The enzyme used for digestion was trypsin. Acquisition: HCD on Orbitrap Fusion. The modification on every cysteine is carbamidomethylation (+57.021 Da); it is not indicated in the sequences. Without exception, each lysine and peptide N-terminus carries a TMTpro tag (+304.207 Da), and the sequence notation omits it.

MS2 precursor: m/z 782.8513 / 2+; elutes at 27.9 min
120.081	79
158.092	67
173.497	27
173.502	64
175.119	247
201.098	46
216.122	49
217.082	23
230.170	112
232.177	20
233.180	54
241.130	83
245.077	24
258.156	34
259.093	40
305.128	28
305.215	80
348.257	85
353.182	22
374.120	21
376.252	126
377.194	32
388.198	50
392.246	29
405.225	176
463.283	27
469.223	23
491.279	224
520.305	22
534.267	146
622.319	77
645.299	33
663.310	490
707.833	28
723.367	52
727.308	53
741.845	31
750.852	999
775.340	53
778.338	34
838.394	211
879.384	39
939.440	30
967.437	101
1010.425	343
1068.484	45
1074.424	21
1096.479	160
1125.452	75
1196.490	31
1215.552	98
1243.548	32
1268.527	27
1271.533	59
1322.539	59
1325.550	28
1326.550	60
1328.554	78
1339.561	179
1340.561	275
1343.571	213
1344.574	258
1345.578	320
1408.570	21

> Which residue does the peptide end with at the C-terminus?
That is arginine (R).

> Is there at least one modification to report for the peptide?
Yes, specifically oxidation on M9.

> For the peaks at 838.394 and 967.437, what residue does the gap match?
Observed 129.043, residue mass 129.043, matched to glutamate (E).

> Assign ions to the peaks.
y1+ +R (175.119), y3+ +FM(ox) (469.223), y5+ +EE (727.308), y8+ +MTD (1074.424), b1+ +A (376.252), b2+ +D (491.279), b3+ +M (622.319), b4+ +T (723.367), b5+ +D (838.394), b6+ +E (967.437), b7+ +E (1096.479), b8+ +F (1243.548), y1-NH3+ (158.092), y2-CH4SO+ (258.156), y2-NH3+ (305.128), y3-CH4SO+ (405.225), y4-CH4SO+ (534.267), y5-CH4SO+ (663.310), y6-CH4SO+ (778.338), y7-CH4SO+ (879.384), y8-CH4SO+ (1010.425), y9-CH4SO+ (1125.452), a1+ (348.257), a2+ (463.283), a6+ (939.440), a7+ (1068.484), a8+ (1215.552), parent-CH4SO++ (750.852), int(DEE) (374.120), imm. F (120.081), cleaved tag (305.215)

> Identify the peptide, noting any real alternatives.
{"ADMTDEEFM(ox)R": "99%"}

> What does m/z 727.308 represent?
The signal at m/z 727.308 is annotated y5+: the last 5 residues (EEFMR), charge 1+.

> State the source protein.
Protein bassoon (Bsn, O88778), residues 831 to 840.

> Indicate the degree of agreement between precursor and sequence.
With a calculated m/z of 782.8508, the error comes to +0.7 ppm.